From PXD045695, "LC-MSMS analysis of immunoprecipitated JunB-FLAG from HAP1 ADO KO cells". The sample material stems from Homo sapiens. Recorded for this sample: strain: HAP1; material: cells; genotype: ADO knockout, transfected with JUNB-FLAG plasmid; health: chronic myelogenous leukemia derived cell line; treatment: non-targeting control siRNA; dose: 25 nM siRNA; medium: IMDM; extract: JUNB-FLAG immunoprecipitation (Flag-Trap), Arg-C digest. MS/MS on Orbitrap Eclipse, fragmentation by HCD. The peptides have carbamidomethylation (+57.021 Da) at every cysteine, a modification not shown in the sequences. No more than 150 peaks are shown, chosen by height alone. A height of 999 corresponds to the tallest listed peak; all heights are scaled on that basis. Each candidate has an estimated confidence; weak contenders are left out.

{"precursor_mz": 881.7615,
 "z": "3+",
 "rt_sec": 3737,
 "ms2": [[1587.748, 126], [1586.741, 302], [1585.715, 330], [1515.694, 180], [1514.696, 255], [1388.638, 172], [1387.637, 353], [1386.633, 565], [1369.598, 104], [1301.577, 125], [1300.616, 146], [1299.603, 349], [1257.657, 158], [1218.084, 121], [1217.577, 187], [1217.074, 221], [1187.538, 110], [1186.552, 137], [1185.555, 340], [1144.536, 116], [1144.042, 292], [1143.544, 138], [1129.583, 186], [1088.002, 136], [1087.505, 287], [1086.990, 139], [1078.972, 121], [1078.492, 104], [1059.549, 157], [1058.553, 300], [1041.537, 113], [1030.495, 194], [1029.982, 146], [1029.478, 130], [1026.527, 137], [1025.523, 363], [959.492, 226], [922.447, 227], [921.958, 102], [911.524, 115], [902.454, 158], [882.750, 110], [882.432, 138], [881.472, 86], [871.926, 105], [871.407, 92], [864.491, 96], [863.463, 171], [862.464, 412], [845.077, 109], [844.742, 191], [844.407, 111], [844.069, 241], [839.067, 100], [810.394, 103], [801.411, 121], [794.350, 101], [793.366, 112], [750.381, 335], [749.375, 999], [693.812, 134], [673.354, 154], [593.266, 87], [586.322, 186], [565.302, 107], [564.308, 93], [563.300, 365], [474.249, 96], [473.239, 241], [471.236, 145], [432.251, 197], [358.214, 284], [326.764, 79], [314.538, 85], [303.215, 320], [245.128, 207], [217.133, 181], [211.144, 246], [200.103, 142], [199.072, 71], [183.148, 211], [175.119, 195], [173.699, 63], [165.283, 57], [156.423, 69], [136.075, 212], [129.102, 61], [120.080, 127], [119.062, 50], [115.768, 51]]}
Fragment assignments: [(175.119, "y1"), (303.215, "y2"), (432.251, "y3"), (563.300, "y4"), (749.375, "y5"), (862.464, "y6"), (1025.523, "y7"), (1185.555, "y8"), (1299.603, "y9"), (1386.633, "y10"), (693.812, "y10++"), (1514.696, "y11"), (1585.715, "y12"), (793.366, "y12++"), (871.407, "y14++"), (1029.478, "y17++"), (1086.990, "y18++"), (1143.544, "y19++"), (1217.074, "y20++"), (844.069, "y21+++"), (211.144, "b2"), (358.214, "b3"), (586.322, "b5"), (673.354, "b6"), (801.411, "b7"), (902.454, "b8"), (959.492, "b9"), (1058.553, "b10"), (1129.583, "b11"), (1257.657, "b12"), (1369.598, "y10-NH3"), (1078.492, "y18-NH3++"), (1041.537, "b10-NH3"), (183.148, "a2"), (200.103, "internal-AQ"), (217.133, "internal-PF-CO"), (245.128, "internal-PF"), (473.239, "internal-PFLD"), (120.080, "imm. F"), (136.075, "imm. Y"), (564.308, "y4 M+1"), (750.381, "y5 M+1"), (844.407, "y21+++ M+1"), (844.742, "y21+++ M+2"), (845.077, "y21+++ M+3"), (863.463, "y6 M+1"), (1026.527, "y7 M+1"), (1029.982, "y17++ M+1"), (1059.549, "b10 M+1"), (1144.042, "y19++ M+1"), (1144.536, "y19++ M+2"), (1186.552, "y8 M+1"), (1217.577, "y20++ M+1"), (1218.084, "y20++ M+2"), (1300.616, "y9 M+1"), (1387.637, "y10 M+1"), (1388.638, "y10 M+2"), (1515.694, "y11 M+1")]
Top candidate: LPFLDSQTGVAQSNCYIWMEKR
Reliability: very likely, 95%
Elemental formula: C117H179N31O35S2
Calculated monoisotopic mass: 2642.2621 Da
Error: +0.2 ppm
Matched intensity: 77%
Bond coverage: 21 of 21
From protein: Zinc finger protein ubi-d4 (DPF2, Q92785)
Protein positions: 39-60
Neutral mass: 2642.263 Da
Order not fixed by the main ion series: none